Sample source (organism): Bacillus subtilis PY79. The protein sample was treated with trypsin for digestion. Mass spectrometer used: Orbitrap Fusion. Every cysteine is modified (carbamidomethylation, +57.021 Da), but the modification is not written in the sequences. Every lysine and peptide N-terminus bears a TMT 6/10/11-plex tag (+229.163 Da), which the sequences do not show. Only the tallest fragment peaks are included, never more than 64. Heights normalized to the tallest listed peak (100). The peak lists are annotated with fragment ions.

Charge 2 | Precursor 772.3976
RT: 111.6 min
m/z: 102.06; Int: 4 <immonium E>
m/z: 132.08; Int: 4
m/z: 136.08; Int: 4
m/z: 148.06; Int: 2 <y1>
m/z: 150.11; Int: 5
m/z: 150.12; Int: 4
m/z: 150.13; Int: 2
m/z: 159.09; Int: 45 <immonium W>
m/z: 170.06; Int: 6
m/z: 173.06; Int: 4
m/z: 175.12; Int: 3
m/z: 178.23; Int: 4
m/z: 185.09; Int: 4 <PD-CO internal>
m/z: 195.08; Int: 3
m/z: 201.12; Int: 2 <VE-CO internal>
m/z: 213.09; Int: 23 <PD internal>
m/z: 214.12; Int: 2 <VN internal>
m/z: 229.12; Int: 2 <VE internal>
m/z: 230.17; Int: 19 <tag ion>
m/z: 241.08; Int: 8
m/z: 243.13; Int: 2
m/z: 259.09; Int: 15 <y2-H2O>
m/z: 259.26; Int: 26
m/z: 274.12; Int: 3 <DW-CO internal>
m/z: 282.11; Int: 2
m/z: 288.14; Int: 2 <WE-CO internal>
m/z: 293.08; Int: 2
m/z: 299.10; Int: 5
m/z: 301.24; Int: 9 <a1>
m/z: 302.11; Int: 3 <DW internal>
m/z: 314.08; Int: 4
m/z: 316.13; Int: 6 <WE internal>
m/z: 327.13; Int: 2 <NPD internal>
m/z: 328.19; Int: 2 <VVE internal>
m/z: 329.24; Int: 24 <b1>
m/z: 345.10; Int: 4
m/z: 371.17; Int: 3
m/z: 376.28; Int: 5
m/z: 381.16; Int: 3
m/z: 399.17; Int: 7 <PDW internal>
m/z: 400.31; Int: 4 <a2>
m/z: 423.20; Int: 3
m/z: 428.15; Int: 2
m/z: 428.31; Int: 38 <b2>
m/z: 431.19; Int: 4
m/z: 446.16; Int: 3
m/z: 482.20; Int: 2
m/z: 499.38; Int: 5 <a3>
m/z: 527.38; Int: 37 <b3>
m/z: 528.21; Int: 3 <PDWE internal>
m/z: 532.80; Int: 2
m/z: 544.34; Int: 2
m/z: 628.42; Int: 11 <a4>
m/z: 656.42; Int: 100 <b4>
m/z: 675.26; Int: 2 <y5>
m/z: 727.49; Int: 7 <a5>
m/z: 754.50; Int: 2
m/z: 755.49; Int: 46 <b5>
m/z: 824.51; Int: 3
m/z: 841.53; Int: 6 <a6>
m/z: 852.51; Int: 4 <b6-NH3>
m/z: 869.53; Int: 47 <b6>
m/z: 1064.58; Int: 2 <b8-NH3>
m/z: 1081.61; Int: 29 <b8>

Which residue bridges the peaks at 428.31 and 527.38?
For a gap of 99.07, the match is valine (V), with residue mass 99.07.

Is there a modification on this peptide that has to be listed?
The answer is no.

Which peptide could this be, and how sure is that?
VVVEVNPDWEE
Probability: 0.99

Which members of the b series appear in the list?
b1, b2, b3, b4, b5, b6 and b8.

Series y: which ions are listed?
y1 and y5.

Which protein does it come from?
Spore coat protein E (cotE, P14016), residues 143 to 153.